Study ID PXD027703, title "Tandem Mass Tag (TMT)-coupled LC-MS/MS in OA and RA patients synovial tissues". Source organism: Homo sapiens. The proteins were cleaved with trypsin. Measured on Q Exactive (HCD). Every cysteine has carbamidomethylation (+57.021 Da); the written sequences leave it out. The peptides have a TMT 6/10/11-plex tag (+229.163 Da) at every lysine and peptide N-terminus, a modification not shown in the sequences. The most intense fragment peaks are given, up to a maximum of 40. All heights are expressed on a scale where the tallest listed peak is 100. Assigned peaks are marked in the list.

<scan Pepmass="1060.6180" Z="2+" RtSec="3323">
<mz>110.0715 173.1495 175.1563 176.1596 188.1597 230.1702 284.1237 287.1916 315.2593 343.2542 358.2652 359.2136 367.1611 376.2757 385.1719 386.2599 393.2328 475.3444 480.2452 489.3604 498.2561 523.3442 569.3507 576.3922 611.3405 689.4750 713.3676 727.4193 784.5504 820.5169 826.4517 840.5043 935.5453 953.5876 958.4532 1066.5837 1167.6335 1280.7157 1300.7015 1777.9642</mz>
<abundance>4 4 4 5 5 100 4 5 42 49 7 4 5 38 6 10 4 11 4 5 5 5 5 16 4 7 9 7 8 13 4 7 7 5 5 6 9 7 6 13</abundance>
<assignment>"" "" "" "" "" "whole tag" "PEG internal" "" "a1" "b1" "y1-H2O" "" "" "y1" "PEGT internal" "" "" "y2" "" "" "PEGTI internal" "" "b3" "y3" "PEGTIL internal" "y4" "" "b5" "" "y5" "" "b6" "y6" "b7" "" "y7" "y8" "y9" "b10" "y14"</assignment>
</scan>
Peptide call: IPEGTILTMDMLTVK
Match confidence: highly likely, 90%
PTMs: only the fixed ones
Monoisotopic mass: 2119.2038 Da
Error: +8.3 ppm
Explained intensity: 80%
From protein: N-acetylneuraminate-9-phosphate synthase (NANS, Q9NR45)
Protein's organism: Homo sapiens
Residues whose order the peaks leave open: P2-E3, G4-T5